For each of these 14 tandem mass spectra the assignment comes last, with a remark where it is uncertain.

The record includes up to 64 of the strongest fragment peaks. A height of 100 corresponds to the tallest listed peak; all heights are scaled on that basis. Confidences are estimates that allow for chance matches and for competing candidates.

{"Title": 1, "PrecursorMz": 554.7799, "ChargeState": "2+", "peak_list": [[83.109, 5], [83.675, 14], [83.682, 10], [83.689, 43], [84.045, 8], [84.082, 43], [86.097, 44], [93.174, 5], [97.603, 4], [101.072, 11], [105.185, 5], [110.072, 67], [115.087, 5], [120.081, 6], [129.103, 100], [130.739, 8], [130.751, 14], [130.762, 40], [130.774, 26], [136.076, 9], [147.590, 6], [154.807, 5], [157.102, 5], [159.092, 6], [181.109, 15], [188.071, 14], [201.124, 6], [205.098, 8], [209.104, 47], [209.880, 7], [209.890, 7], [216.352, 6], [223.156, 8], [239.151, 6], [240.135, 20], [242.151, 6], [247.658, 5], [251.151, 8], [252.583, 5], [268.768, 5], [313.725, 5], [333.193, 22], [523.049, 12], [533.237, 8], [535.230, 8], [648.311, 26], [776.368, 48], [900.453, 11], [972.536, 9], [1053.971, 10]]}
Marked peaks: immonium Q-NH3 84.045, immonium K-NH3 84.082, immonium L/I 86.097, immonium Q 101.072, immonium H 110.072, immonium W 159.092, a2 181.109, y1 205.098, b2 209.104, y2 333.193, b6 535.230, b7 648.311, b8 776.368, y8 900.453
Call: HAGPGDLQKW, probability 90%
Calculated mass: 1107.5461 Da
Protein match: Beta-galactoside alpha-2,6-sialyltransferase 2 (ST6GAL2, Q96JF0)

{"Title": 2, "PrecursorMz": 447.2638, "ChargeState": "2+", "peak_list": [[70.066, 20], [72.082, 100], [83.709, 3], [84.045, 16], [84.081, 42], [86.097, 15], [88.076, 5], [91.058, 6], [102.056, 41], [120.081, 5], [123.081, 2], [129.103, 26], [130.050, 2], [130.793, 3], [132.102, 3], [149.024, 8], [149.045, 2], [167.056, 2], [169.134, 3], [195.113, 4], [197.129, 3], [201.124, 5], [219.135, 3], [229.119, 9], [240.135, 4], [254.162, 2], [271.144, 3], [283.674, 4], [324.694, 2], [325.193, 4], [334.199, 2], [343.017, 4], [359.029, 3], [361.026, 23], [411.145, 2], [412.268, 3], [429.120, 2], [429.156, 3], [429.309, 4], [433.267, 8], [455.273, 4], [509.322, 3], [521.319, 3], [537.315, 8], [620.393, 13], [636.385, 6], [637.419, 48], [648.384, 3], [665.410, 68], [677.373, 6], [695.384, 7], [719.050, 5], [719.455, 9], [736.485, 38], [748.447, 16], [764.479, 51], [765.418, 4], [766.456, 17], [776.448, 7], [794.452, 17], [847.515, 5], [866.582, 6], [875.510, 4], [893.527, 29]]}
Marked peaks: -
Call: unidentified

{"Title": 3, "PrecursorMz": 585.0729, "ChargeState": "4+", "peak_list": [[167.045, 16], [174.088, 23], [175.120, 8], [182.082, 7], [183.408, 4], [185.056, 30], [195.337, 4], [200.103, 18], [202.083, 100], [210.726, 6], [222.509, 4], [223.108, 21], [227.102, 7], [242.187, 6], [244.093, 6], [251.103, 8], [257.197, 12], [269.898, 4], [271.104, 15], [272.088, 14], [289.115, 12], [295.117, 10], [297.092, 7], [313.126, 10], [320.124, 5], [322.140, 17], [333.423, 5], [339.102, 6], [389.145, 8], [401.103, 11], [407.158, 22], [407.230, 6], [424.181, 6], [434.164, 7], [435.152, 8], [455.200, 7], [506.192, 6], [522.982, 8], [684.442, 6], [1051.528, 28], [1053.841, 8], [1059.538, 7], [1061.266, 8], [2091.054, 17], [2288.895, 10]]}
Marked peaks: -
Call: no confident match

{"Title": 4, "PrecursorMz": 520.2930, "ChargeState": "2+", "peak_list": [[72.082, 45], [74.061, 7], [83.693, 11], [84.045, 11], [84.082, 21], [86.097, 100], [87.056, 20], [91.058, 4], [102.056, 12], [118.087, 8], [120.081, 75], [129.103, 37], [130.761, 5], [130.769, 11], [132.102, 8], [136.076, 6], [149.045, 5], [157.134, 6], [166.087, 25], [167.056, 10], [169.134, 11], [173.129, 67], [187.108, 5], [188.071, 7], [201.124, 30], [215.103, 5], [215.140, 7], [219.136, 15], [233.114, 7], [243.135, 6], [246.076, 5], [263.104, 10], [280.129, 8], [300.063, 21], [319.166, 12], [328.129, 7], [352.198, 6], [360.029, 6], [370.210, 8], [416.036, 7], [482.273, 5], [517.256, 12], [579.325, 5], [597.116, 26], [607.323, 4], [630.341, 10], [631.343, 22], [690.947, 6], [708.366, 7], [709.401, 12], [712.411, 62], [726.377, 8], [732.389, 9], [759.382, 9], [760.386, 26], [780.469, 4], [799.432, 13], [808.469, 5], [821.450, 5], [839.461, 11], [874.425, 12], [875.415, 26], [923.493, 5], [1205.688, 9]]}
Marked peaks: immonium V 72.082, a1 74.061, immonium E-H2O 84.045, immonium L/I 86.097, immonium N 87.056, immonium E 102.056, y1 132.102, a2 173.129, b2 201.124, y2-H2O 215.140, y3-H2O 352.198, y3 370.210, y5-H2O 579.325, y6-H2O 708.366, y6 726.377, y7-H2O 821.450, y7 839.461
Call: TVIENIHTI, probability 80%

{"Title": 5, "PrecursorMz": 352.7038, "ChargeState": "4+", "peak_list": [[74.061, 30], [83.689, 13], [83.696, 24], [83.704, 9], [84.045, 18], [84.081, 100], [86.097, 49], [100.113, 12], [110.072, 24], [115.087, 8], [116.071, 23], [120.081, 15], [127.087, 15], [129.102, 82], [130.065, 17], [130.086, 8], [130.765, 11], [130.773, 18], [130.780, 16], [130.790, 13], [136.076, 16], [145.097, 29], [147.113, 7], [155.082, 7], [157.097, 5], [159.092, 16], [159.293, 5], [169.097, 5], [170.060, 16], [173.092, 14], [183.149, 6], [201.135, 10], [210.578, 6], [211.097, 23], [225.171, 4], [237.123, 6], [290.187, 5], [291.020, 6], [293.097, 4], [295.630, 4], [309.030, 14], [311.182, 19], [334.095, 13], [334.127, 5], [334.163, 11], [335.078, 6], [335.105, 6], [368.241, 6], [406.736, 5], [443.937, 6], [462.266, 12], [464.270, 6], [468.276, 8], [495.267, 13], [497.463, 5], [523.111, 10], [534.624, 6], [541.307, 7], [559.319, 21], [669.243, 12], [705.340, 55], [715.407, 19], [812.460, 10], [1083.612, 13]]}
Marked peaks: -
Call: no confident match

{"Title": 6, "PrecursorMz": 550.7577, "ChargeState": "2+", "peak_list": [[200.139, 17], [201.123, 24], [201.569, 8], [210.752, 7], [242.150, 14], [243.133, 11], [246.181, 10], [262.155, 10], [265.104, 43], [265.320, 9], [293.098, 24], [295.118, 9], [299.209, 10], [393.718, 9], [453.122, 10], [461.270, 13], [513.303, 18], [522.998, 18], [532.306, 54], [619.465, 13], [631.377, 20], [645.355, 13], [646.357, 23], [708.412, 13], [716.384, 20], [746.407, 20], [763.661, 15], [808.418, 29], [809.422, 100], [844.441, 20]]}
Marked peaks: -
Call: no confident match

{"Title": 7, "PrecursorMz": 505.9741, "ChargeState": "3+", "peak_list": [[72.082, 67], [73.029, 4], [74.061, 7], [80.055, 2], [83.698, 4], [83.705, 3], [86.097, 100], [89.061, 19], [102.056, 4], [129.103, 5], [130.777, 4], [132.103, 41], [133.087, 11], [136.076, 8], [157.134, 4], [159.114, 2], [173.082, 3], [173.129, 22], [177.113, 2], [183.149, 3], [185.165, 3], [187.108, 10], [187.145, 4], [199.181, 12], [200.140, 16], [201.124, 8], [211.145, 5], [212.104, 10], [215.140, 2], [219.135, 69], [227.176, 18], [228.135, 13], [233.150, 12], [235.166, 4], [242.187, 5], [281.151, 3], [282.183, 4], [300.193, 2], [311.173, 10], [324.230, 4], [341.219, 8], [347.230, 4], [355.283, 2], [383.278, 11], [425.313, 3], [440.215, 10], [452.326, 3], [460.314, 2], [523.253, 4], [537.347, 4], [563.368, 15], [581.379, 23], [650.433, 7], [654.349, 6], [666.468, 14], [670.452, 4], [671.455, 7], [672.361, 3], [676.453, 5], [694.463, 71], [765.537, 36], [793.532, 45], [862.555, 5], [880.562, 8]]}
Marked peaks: -
Call: unassigned

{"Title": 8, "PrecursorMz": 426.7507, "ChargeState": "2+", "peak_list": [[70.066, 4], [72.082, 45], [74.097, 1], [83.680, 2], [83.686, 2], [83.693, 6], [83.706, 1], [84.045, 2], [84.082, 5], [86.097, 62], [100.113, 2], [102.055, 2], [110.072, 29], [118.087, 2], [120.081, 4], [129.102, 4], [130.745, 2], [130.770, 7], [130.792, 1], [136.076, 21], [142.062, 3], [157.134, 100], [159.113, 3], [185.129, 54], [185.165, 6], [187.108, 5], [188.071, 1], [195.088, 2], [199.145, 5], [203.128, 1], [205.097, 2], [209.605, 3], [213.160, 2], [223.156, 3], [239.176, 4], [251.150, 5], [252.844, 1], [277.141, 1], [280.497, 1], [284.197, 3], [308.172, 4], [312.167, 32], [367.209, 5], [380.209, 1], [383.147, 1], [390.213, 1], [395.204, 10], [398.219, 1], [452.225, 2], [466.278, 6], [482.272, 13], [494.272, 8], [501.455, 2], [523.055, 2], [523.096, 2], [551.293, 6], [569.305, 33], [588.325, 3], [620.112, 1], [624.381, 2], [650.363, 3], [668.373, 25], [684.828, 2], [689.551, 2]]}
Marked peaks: immonium V 72.082, immonium L/I 86.097, immonium H 110.072, y1 118.087, a2 157.134, int(VS-CO) 159.113, b2 185.129, int(VS) 187.108, b3 284.197, int(AVSH) 395.204, y5 482.272, y6-H2O 551.293, y6 569.305, y7-H2O 650.363, y7 668.373
Call: IAVSHVGAV, probability 65%

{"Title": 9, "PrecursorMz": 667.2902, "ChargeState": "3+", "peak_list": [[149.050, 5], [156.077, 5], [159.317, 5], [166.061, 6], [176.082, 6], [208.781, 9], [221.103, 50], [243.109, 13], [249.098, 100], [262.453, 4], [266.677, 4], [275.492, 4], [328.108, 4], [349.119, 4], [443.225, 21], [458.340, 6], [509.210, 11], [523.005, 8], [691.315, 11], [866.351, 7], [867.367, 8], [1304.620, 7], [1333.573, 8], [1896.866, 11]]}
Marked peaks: -
Call: no reliable match

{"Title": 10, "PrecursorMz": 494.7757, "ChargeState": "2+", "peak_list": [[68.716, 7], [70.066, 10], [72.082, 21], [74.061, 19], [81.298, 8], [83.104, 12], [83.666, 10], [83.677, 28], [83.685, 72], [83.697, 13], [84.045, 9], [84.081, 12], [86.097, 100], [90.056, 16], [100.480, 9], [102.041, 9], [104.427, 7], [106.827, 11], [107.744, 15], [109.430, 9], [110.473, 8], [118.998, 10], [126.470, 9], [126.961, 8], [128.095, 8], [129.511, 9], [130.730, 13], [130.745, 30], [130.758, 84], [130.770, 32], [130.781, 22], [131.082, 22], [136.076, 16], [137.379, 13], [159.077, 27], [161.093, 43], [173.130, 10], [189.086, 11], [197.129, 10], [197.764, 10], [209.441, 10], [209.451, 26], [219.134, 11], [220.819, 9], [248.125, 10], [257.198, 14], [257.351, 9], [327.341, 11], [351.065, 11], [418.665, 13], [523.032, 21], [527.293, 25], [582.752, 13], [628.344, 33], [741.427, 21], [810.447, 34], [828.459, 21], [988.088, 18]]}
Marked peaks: immonium T 74.061, immonium E-H2O 84.045, immonium L/I 86.097, y1 90.056, y2 161.093, y3 248.125, b4 527.293, b5 628.344, b6 741.427, b7-H2O 810.447, b7 828.459
Call: RLQETLSAA, probability 90%
Calculated mass: 987.5349 Da
Protein match: DNA-dependent protein kinase catalytic subunit (PRKDC, P78527)

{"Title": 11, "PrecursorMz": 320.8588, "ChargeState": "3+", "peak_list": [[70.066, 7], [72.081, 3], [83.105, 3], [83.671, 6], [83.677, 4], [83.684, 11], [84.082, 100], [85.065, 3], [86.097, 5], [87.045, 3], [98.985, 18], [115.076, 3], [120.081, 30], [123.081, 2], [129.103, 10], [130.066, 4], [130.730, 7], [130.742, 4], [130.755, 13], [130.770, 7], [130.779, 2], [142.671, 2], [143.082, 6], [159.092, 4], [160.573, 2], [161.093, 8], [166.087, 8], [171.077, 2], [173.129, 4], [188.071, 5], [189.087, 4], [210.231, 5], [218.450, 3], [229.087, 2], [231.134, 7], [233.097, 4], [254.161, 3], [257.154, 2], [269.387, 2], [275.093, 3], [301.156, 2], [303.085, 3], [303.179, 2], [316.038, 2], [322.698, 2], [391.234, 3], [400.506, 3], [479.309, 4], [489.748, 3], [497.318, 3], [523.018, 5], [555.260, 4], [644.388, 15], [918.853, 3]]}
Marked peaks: immonium P 70.066, immonium K-NH3 84.082, immonium F 120.081, b3²⁺ 159.092, y1 166.087, y5²⁺ 322.698, y3 391.234, y5 644.388
Call: KSTPRPKF, probability 35%

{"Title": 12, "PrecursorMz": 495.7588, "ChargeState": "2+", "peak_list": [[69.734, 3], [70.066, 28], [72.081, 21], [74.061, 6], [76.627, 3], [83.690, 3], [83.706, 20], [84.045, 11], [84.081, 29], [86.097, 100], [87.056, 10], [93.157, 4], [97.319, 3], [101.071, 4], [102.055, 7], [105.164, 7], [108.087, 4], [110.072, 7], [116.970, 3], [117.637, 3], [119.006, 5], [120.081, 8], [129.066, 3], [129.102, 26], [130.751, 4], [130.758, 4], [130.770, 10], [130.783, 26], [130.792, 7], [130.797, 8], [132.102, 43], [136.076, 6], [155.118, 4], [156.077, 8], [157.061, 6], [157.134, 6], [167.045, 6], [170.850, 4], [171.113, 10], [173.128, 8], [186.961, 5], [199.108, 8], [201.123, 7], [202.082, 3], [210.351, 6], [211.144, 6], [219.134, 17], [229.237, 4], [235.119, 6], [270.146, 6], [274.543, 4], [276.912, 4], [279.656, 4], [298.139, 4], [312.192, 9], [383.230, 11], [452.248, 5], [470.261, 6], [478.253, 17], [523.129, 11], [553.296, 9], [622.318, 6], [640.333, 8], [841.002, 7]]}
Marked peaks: immonium P 70.066, a1 74.061, immonium L/I 86.097, immonium N 87.056, y1 132.102, a2 171.113, b2 199.108, y2-H2O 201.123, int(SN) 202.082, int(PL) 211.144, y2 219.134, b3 312.192, b4 383.230, b5-H2O 452.248, b5 470.261, b6-H2O 553.296, b7-H2O 640.333
Call: TPLASTSNSL, probability 95%
Calculated mass: 989.5029 Da
Protein match: Anillin (ANLN, Q9NQW6)

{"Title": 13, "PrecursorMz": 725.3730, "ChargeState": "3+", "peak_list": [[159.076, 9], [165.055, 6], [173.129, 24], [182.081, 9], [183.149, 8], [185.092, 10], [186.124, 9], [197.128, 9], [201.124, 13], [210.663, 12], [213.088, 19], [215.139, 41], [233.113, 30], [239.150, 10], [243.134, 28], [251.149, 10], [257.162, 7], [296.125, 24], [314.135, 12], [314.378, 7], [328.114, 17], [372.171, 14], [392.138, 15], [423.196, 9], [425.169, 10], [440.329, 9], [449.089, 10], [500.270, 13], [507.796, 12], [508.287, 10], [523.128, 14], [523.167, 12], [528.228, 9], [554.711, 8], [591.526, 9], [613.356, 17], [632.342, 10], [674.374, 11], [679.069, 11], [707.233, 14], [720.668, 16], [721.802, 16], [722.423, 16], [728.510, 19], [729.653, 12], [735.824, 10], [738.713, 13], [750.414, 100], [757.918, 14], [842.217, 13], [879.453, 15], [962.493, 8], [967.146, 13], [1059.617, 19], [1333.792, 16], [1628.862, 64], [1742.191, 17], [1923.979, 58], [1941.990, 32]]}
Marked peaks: int(TV-CO) 173.129, int(PD-CO) 185.092, int(PV) 197.128, int(TV) 201.124, int(PD) 213.088, a2 215.139, y2 233.113, b2 243.134, int(LH) 251.149, int(PDT-H2O) 296.125, int(PDT) 314.135, int(PDD) 328.114, int(PDDP) 425.169, b4 500.270, int(KELH) 508.287, y5-H2O 528.228, b5 613.356, a6 722.423, b6 750.414, b17-H2O²⁺ 962.493, b9 1059.617, b14 1628.862, b17-H2O 1923.979, b17 1941.990
Call: LEKELHPVLKNPDDPDTVD, probability 90%
Calculated mass: 2173.0903 Da
Protein match: Filaggrin-2 (FLG2, Q5D862)

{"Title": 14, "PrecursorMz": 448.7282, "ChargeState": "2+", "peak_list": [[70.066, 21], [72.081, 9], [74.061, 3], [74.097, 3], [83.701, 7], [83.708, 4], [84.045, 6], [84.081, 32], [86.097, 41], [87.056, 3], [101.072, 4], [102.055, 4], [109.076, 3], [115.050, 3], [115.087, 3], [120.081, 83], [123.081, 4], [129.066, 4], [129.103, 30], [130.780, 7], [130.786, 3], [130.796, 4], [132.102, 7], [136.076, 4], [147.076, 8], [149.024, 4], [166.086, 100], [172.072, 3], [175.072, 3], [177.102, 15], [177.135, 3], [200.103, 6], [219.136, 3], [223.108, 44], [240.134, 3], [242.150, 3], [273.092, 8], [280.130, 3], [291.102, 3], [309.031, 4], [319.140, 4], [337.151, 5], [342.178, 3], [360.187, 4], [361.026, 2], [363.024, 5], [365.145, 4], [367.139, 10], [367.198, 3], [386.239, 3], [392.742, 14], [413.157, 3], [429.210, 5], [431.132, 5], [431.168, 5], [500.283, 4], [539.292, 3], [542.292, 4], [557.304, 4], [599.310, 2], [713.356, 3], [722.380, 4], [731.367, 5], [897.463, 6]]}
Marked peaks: immonium K-NH3 84.081, immonium L/I 86.097, int(GG-CO) 87.056, int(GG) 115.050, immonium F 120.081, a2 147.076, y1 166.086, int(GGG) 172.072, b2 175.072, y2 223.108, y3 280.130, y4-H2O 319.140, y4 337.151, b4-H2O 342.178, b4 360.187, int(KGSL) 386.239, b5-H2O 429.210, b6-H2O 542.292, b7-H2O 599.310, b9-H2O 713.356, y8 722.380, b9 731.367
Call: SSKGSLGGGF, probability 95%
Calculated mass: 895.4399 Da
Protein match: Keratin, type I cytoskeletal 10 (KRT10, P13645)

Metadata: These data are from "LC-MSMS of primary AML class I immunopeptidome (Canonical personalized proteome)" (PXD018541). Taxon: Homo sapiens. There was no protease digestion in this experiment. Run on Q Exactive HF.